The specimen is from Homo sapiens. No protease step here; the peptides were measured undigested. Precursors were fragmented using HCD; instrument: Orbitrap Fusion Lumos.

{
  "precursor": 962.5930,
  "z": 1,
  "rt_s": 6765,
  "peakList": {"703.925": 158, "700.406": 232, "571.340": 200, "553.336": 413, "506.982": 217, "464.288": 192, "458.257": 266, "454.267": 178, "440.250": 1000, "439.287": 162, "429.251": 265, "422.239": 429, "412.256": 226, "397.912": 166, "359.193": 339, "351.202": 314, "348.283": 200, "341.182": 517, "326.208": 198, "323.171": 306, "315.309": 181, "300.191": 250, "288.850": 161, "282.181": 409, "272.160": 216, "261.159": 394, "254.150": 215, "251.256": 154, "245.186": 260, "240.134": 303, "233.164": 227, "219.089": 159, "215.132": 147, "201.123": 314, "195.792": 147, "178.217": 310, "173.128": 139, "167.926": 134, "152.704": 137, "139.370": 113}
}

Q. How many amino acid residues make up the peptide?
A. Length: 9 residues.

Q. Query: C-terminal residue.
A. L/I, leucine or isoleucine.

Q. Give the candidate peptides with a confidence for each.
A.
1) SLASVIFLL, probability 99%

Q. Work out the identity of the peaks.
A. 173.128 [a2], 201.123 [b2], 245.186 [y2], 272.160 [b3], 282.181 [int. SVI-H2O], 300.191 [int. SVI], 341.182 [b4-H2O], 359.193 [b4], 440.250 [b5-H2O], 458.257 [b5], 553.336 [b6-H2O], 571.340 [b6], 700.406 [b7-H2O]

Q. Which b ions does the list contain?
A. b2, b3, b4, b5 and b6.